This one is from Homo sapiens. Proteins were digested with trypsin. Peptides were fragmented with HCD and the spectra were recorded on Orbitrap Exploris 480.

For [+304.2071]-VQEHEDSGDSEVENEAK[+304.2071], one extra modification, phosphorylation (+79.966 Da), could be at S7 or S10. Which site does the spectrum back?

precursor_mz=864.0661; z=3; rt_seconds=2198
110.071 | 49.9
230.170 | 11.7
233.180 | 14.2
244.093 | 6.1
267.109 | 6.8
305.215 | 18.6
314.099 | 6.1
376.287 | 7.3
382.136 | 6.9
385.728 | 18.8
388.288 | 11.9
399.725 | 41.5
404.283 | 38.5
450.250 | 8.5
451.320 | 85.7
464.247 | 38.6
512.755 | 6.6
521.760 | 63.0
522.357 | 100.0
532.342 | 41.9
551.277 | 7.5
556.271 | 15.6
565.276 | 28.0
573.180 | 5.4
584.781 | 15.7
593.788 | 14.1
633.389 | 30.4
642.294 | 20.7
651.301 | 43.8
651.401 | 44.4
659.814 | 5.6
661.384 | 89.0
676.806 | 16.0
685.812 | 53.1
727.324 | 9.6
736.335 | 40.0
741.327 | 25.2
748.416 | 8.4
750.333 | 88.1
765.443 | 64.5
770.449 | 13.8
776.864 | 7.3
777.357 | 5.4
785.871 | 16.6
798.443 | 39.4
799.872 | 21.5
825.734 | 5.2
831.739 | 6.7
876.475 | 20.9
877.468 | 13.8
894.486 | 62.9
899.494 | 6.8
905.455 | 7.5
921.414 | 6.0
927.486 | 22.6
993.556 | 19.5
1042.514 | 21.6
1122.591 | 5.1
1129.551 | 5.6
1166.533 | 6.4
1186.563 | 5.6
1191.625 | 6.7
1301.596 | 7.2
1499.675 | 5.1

ion(s): b7^2+ at 565.276, b8^2+ at 593.788 and b9^2+ at 651.301 | fits: S10 | does not fit: S7. The modified residue is S10: [+304.2071]-VQEHEDSGDS[+79.9663]EVENEAK[+304.2071].

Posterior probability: 99%
Annotated peaks: {"110.071": "immonium H", "244.093": "EN internal", "267.109": "EH internal", "305.215": "intact tag", "376.287": "a1", "382.136": "HED internal", "399.725": "b4^2+", "404.283": "b1", "451.320": "y1", "464.247": "b5^2+", "512.755": "b6-H2O^2+", "521.760": "b6^2+", "522.357": "y2", "532.342": "b2", "556.271": "b7-H2O^2+", "565.276": "b7^2+", "584.781": "b8-H2O^2+", "593.788": "b8^2+", "633.389": "a3", "642.294": "b9-H2O^2+", "651.301": "b9^2+", "651.401": "y3", "661.384": "b3", "685.812": "b10-H3PO4^2+", "748.416": "y4-NH3", "750.333": "b11-H3PO4^2+", "765.443": "y4", "770.449": "a4", "798.443": "b4", "799.872": "b12-H3PO4^2+", "876.475": "y5-H2O", "877.468": "y5-NH3", "894.486": "y5", "899.494": "a5", "921.414": "b14-H3PO4^2+", "927.486": "b5", "993.556": "y6", "1042.514": "b6", "1122.591": "y7", "1129.551": "b7", "1186.563": "b8", "1191.625": "y8-H3PO4", "1301.596": "b9"}